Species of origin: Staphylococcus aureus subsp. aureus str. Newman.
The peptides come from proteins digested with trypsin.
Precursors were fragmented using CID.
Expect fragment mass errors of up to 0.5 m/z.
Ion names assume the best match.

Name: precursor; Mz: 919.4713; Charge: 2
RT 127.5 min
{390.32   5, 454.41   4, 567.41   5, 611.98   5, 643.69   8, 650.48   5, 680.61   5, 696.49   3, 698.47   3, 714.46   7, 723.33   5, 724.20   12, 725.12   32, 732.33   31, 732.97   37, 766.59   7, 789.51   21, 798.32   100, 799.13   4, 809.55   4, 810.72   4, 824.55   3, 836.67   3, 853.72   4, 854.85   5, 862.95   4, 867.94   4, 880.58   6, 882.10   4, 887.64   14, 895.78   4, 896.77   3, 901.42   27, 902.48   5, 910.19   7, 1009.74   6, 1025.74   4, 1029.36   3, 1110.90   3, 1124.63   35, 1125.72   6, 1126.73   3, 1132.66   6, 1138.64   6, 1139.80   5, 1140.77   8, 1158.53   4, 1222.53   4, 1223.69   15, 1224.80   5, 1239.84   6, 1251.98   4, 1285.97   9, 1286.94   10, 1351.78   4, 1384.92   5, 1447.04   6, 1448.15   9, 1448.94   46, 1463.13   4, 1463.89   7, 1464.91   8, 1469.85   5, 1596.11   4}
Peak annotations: y(4) at 454.41 | y(5) +L at 567.41 | y(6) +L at 680.61 | y(7) +E at 809.55 | y(8) +A at 880.58 | y(9) +E at 1009.74 | y(10) +D at 1124.63 | y(11) +V at 1223.69 | y(12) +Q at 1351.78 | y(13) +P at 1448.94 | y(13)^2 at 725.12 | y(14)^2 +M[+15.9949] at 798.32 | b(3) +LEM[+15.9949] at 390.32 | b(6) +PQV at 714.46 | b(9) +DEA at 1029.36 | b(10) +E at 1158.53 | b(12) +LL at 1384.92 | y(14)-H2O^2 at 789.51 | b(6)-H2O at 696.49 | b(10)-H2O at 1140.77 | y(10) M+1 at 1125.72 | y(11) M+1 at 1224.80
Peptide: LEM[+15.9949]PQVDEAELLEGLK[+8.0142] [0.99]
Formula: C73[13C]6H132N16[15N]2O29S
Mass error: +0.6 ppm
Bonds covered: 11 of 15
Protein match: Probable branched-chain-amino-acid aminotransferase (ilvE, P63512)
Protein positions: 101-116